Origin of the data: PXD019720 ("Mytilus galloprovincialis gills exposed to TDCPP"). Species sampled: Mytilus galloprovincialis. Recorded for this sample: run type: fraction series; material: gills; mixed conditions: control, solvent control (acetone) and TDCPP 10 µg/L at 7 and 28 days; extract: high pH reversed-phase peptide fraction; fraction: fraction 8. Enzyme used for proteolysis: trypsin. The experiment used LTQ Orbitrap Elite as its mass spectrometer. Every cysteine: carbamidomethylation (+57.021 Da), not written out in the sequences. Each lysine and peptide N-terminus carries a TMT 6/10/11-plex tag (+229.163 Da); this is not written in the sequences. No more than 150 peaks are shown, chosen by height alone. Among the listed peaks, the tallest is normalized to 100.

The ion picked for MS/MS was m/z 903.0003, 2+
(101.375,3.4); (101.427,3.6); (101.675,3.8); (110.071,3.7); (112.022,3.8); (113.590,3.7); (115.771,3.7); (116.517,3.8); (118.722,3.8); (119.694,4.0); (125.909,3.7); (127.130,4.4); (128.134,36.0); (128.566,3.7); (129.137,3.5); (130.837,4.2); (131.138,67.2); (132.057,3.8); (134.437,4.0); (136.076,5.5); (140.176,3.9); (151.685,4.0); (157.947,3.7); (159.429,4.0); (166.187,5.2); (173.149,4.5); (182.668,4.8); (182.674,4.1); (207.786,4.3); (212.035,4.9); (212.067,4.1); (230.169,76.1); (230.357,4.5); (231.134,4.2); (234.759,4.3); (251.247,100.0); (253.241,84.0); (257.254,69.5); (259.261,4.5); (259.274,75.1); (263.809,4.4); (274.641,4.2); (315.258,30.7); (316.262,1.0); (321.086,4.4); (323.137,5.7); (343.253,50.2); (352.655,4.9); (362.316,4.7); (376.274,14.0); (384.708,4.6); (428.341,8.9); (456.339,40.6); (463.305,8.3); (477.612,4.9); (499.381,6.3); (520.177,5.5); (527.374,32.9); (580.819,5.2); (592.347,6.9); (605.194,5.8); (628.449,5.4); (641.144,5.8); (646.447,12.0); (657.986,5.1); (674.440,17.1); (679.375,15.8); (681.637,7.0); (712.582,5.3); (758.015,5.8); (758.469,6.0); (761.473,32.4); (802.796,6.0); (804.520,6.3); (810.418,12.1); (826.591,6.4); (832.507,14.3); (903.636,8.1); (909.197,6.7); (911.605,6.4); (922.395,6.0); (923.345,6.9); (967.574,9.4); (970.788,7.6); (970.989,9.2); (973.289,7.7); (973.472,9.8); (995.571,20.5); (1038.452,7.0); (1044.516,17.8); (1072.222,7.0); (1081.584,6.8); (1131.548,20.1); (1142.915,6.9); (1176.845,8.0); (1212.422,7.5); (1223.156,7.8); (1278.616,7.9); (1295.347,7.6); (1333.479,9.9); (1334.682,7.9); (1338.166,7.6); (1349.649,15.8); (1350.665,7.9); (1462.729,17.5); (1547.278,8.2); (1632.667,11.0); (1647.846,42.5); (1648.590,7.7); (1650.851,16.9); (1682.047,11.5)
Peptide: LIAFSAYMSESK (99%)
Formula: C77[13C]8H135N15[15N]2O23S
Mass error: +0.8 ppm
Share of listed intensity explained: 43%
Bonds covered: 11 of 11
Observed mass: 1803.986 Da
Peptide ends: one end was not made by the enzyme
Residues whose order the peaks leave open: none
What each peak is: 230.169 (whole tag); 131.138 (tag reporter); 343.253 (b1); 456.339 (b2); 128.134 (tag reporter); 527.374 (b3); 761.473 (b5); 315.258 (a1); 995.571 (b7); 1131.548 (y8); 1044.516 (y7); 1462.729 (y11); 674.440 (b4); 679.375 (y4); 1349.649 (y10); 832.507 (b6); 376.274 (y1); 810.418 (y5); 646.447 (a4); 973.472 (y6); 967.574 (a7); 428.341 (a2); 463.305 (y2); 1278.616 (y9); 592.347 (y3); 499.381 (a3); 136.076 (Imm-Y); 127.130 (tag reporter); 129.137 (tag reporter); 316.262 (a1 isotope)